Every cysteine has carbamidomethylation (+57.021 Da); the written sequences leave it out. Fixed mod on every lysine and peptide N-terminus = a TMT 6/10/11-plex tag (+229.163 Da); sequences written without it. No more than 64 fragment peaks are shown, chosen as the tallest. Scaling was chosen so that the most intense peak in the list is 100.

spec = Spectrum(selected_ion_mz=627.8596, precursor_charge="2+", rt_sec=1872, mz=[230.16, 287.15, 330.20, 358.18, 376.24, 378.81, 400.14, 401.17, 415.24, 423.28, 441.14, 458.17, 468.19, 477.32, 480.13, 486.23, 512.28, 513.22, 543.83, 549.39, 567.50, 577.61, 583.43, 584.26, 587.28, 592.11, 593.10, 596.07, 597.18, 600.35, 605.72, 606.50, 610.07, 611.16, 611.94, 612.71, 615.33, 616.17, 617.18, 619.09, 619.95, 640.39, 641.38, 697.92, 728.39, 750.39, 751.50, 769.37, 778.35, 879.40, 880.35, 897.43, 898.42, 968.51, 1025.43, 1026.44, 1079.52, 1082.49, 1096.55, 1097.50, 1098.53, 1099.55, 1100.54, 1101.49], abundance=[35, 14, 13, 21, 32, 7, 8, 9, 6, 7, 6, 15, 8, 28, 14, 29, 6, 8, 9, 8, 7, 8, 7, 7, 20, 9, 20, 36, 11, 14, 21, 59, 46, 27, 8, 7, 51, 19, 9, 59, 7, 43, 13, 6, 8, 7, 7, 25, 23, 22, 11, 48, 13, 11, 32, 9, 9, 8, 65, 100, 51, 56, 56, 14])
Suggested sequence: GAQEYTK
Match probability: 0.99
PTMs: only the fixed ones; Formula: C50[13C]8H93N11[15N]2O17; Share of listed intensity explained: 39%; Source protein: Phosphatidylinositol 4,5-bisphosphate 3-kinase catalytic subunit alpha isoform (Pik3ca, P42337); Location: 967-973; Taxon: Mus musculus; Neutral mass: 1253.705 Da
Peak assignments: {"287.15": "b1", "330.20": "a2", "358.18": "b2", "376.24": "y1", "458.17": "a3", "468.19": "b3-H2O", "477.32": "y2", "486.23": "b3", "587.28": "a4", "615.33": "b4", "616.17": "b4 13C", "619.09": "prec-H2O++", "640.39": "y3", "641.38": "y3 13C", "750.39": "a5", "751.50": "y4-H2O", "769.37": "y4", "778.35": "b5", "879.40": "b6", "880.35": "b6 13C", "897.43": "y5", "898.42": "y5 13C", "968.51": "y6"}

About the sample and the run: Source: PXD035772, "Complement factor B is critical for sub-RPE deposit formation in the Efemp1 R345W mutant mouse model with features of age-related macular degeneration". Biological source: Mus musculus. Protease used: trypsin. Run on Orbitrap Fusion Lumos, fragmented with CID. MS2 resolution: low (0.5 m/z tolerance).